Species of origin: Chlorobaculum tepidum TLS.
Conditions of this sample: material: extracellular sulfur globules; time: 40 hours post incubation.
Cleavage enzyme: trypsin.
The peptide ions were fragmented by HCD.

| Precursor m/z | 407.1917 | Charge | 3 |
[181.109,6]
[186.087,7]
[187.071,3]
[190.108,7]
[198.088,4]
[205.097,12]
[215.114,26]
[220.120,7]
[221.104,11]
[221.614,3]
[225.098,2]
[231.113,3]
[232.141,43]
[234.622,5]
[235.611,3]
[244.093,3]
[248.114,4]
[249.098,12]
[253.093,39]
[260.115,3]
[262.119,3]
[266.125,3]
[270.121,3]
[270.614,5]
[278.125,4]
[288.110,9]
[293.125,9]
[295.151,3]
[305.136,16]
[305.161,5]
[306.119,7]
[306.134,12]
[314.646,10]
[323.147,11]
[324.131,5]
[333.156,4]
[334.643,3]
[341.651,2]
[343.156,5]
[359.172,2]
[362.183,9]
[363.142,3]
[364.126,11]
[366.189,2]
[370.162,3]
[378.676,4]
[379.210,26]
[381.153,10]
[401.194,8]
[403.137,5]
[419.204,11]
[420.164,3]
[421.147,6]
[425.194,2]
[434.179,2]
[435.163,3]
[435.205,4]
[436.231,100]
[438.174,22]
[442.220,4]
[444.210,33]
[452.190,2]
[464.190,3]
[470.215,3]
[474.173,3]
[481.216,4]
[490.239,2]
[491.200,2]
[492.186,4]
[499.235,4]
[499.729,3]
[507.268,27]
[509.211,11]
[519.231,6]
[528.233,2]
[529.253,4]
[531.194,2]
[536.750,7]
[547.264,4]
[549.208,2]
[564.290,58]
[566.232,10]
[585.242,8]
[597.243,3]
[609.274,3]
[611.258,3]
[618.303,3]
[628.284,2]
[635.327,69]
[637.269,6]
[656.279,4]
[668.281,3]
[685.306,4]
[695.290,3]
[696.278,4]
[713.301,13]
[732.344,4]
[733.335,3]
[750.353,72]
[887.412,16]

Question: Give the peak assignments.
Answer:
m/z 186.087: int(GQ)
m/z 187.071: int(DA)
m/z 190.108: y3²⁺
m/z 205.097: b2
m/z 215.114: y2-NH3
m/z 225.098: int(HD-CO)
m/z 232.141: y2
m/z 235.611: b4²⁺
m/z 244.093: int(DAG)
m/z 253.093: int(HD)
m/z 262.119: int(GFG)
m/z 266.125: int(QH)
m/z 293.125: b5²⁺
m/z 305.161: a3
m/z 323.147: int(GQH)
m/z 324.131: int(HDA)
m/z 333.156: b3
m/z 362.183: y3-NH3
m/z 379.210: y3
m/z 381.153: int(QHD)
m/z 419.204: y4-NH3
m/z 435.205: y9-H2O²⁺
m/z 436.231: y4
m/z 438.174: int(GQHD)
m/z 442.220: a4
m/z 444.210: y9²⁺
m/z 452.190: int(QHDA)
m/z 470.215: b4
m/z 490.239: y5-NH3
m/z 499.235: y10-H2O²⁺
m/z 499.729: y10-NH3²⁺
m/z 507.268: y5
m/z 528.233: y11-NH3²⁺
m/z 536.750: y11²⁺
m/z 547.264: y6-NH3
m/z 564.290: y6
m/z 585.242: b5
m/z 618.303: y7-NH3
m/z 628.284: a6
m/z 635.327: y7
m/z 656.279: b6
m/z 685.306: a7
m/z 695.290: b7-H2O
m/z 696.278: b7-NH3
m/z 713.301: b7
m/z 732.344: y8-H2O
m/z 750.353: y8
m/z 887.412: y9

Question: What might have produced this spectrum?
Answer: FGQHDAGAGFGR
Certainty: almost certain

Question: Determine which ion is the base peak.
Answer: The peak at m/z 436.231 belongs to y4, i.e. the last 4 residues (GFGR), charge 1+.

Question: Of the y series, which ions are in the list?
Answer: y2, y3, y4, y5, y6, y7, y8, y9 and y11.